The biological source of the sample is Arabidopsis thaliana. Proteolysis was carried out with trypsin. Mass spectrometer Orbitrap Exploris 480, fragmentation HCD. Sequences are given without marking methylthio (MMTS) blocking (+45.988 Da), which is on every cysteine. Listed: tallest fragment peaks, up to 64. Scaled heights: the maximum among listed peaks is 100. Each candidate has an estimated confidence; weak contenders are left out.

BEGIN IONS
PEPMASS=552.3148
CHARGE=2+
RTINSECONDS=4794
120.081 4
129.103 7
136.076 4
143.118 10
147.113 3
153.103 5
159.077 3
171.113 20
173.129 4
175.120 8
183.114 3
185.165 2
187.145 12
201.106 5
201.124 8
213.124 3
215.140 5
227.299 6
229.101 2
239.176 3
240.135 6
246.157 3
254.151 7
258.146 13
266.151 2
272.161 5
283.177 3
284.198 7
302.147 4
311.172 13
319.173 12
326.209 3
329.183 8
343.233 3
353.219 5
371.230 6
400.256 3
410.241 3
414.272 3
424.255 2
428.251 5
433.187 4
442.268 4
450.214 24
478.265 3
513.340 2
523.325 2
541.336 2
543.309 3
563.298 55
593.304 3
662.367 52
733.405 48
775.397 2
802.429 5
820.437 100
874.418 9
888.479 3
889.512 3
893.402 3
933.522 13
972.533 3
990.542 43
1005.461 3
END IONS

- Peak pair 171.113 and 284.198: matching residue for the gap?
  The gap comes to 113.085. The residue that fits is leucine or isoleucine (L/I), residue mass 113.084.

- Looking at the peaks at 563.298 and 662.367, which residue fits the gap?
  Spacing 99.069 -> valine (V), residue mass 99.068.

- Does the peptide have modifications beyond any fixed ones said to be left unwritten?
  No, none.

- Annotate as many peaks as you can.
  y1 175.120, y3 319.173, y4 450.214, y5 563.298, y6 662.367, y7 733.405, y8 820.437, y9 933.522, y10 990.542, b2 171.113, b3 284.198, b4 371.230, b5 442.268, b6 541.336, y3-NH3 302.147, y4-NH3 433.187, y8-H2O 802.429, y10-H2O 972.533, b2-H2O 153.103, b4-H2O 353.219, b5-H2O 424.255, b6-H2O 523.325, a2 143.118, a4 343.233, a5 414.272, a6 513.340, precursor-H2O++ 543.309, int SA 159.077, int LS-CO 173.129, int LS-H2O 183.114, int LS 201.124, int GLS-H2O 240.135, int LSA-H2O 254.151, int GLS 258.146, int LSA 272.161, int GLSA 329.183

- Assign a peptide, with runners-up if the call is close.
  LGLSAVIMGSR, 99%